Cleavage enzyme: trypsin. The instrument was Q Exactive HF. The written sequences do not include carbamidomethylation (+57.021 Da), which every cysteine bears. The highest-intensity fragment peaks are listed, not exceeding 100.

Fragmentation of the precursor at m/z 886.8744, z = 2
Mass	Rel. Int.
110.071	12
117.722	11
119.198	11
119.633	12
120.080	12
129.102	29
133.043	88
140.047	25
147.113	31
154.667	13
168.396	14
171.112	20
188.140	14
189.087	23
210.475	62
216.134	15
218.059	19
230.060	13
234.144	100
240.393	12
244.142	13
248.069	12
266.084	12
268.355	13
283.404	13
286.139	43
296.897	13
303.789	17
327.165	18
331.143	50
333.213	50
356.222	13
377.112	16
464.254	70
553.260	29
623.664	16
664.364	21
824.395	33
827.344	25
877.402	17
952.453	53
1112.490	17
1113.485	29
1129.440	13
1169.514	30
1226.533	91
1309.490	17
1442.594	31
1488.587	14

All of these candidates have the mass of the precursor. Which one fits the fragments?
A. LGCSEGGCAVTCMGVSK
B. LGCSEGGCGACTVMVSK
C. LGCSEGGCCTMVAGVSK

B

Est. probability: 0.99
Labelled peaks: [(129.10, "y1-18"), (133.04, "immonium C(cam)"), (147.11, "y1"), (171.11, "b2"), (216.13, "y2-18"), (218.06, "int. GC"), (230.06, "int. CS-18"), (234.14, "y2"), (248.07, "int. CS"), (331.14, "b3"), (333.21, "y3"), (377.11, "int. CSE"), (464.25, "y4"), (664.36, "y6"), (824.40, "y7"), (952.45, "y9"), (1112.49, "y10"), (1169.51, "y11"), (1226.53, "y12"), (1309.49, "b13"), (1442.59, "y14")]